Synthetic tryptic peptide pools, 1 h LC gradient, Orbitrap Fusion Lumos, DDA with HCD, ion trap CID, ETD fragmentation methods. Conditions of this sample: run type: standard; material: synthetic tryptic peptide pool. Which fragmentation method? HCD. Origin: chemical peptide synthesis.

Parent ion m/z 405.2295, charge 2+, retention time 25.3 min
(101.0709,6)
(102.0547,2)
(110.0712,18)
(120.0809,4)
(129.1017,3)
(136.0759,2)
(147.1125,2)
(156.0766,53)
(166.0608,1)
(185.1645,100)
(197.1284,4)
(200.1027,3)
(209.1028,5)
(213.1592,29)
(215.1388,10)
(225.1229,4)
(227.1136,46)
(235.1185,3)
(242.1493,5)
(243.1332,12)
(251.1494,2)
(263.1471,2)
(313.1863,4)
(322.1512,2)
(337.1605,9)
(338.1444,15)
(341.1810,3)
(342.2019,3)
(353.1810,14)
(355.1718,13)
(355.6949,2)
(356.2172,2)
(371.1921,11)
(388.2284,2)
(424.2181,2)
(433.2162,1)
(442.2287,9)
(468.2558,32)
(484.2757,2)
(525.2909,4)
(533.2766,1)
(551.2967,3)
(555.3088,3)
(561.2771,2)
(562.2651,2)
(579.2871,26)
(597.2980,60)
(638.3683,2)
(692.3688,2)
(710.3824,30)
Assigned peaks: 156.0766 = y1, 227.1136 = y2, 355.1718 = y3, 468.2558 = y4, 597.2980 = y5, 710.3824 = y6, 355.6949 = y6++, 213.1592 = b2, 342.2019 = b3, 209.1028 = y2-H2O, 337.1605 = y3-H2O, 338.1444 = y3-NH3, 579.2871 = y5-H2O, 692.3688 = y6-H2O, 185.1645 = a2, 200.1027 = internal QA, 215.1388 = internal LE-CO, 225.1229 = internal LE-H2O, 242.1493 = internal LQ, 243.1332 = internal LE, 313.1863 = internal LQA, 353.1810 = internal ELQ-H2O, 356.2172 = internal LEL, 371.1921 = internal ELQ, 442.2287 = internal ELQA, 484.2757 = internal LELQ, 101.0709 = imm Q, 102.0547 = imm E, 110.0712 = imm H
Call: VLELQAH (prob. 99%)
Modifications: none | Formula: C36H60N10O11 | Calculated monoisotopic mass: 808.4443 Da | Precursor mass error: +0.2 ppm | Matched intensity: 91% | Bond coverage: 6 of 6 | Measured neutral mass: 808.444 Da | Cleavage: one end was not made by the enzyme | Order taken from the database: none